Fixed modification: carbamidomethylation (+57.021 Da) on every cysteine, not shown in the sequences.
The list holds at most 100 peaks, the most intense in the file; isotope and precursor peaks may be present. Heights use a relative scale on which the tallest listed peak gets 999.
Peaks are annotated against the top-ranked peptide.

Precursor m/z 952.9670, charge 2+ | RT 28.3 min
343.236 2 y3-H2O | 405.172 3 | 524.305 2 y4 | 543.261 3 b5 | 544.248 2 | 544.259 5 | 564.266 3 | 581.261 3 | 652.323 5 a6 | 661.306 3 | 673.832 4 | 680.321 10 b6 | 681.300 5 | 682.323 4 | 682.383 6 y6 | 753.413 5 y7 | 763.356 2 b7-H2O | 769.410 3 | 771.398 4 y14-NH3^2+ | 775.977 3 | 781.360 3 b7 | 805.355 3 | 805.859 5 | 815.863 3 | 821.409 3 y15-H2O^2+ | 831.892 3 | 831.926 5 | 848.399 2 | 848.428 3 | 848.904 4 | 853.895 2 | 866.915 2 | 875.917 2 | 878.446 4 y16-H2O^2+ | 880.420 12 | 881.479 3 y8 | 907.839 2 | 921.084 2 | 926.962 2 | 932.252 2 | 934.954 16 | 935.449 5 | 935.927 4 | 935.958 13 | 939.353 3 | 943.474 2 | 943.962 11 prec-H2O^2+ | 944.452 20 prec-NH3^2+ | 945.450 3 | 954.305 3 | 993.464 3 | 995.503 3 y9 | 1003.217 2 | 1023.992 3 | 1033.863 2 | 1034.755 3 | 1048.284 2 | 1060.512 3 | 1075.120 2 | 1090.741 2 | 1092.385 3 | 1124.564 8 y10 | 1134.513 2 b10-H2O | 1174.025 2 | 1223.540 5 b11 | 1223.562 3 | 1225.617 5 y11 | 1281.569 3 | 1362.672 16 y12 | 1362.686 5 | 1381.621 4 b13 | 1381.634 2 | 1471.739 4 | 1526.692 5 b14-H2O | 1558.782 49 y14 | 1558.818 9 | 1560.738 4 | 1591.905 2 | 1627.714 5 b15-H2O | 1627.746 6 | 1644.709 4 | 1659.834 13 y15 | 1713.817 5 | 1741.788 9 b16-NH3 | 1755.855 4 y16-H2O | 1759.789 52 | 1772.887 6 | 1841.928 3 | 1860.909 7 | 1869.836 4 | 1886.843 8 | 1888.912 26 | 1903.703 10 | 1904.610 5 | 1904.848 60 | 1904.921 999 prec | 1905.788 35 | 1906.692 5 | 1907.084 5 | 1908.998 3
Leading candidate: MNTPVHTENQAGTYTLK - 60%; else anything else - 40%
Observed mass: 1903.919 Da

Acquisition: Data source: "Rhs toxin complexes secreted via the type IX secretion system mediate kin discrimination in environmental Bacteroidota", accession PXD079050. The sample under study is from Chryseobacterium nematophagum. Proteins were cut into peptides with trypsin. Instrument = timsTOF HT.